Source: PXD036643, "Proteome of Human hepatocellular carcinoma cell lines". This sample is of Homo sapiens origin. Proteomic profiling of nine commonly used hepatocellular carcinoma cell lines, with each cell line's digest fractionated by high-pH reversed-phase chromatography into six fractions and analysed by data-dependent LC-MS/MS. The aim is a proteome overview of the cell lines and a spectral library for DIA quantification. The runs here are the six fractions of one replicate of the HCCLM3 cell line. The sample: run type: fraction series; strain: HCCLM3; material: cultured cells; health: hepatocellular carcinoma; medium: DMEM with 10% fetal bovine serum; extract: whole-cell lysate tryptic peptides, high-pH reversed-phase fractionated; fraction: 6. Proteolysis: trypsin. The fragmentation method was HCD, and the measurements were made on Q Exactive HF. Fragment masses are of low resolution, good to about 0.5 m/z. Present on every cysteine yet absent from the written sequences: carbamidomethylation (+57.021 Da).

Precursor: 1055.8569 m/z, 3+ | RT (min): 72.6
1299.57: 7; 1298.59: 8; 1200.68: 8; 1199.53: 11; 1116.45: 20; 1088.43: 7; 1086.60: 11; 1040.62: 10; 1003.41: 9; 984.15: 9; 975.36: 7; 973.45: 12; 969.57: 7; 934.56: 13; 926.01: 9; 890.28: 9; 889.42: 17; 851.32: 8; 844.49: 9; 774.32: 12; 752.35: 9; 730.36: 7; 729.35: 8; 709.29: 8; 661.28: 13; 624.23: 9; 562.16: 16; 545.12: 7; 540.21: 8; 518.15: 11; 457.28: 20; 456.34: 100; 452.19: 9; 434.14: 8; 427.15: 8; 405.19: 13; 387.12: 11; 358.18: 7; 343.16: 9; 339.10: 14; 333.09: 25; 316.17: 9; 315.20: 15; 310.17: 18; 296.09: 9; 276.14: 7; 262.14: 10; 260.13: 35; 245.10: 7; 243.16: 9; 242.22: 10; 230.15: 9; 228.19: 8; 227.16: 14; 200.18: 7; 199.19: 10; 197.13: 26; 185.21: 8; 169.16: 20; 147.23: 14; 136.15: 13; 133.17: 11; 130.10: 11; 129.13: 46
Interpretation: KTCGDVLDNLKGDCYQVLIEDCIPVLK
ID confidence: 99%
Could also be: none
Modifications: only the fixed ones
Matched intensity: 54%
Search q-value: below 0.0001
Source protein: Spermine synthase (SMS, P52788)
Position in protein: 235-261
Protein's organism: Homo sapiens
Precursor neutral mass: 3164.549 Da
Order taken from the database: K1-T2, C3-D5, K11-D13, C14-Q16, C22-I23, P24-V25, L26-K27
Identified fragments: {"y2": 260.13, "y4": 456.34, "y6": 729.35, "y7": 844.49, "y8": 973.45, "y9": 1086.60, "y10": 1199.53, "y11": 1298.59, "b2": 230.15, "b5": 562.16, "b6": 661.28, "b7": 774.32, "b8": 889.42, "b9": 1003.41, "b10": 1116.45, "b13++": 709.29, "b16++": 934.56, "b17++": 984.15, "b18++": 1040.62, "b25+++": 969.57, "y1-H2O": 129.13, "y2-H2O": 242.22, "b5-NH3": 545.12, "Y immonium": 136.15, "y4 13C": 457.28, "b8 13C": 890.28, "y10 13C": 1200.68, "y11 13C": 1299.57}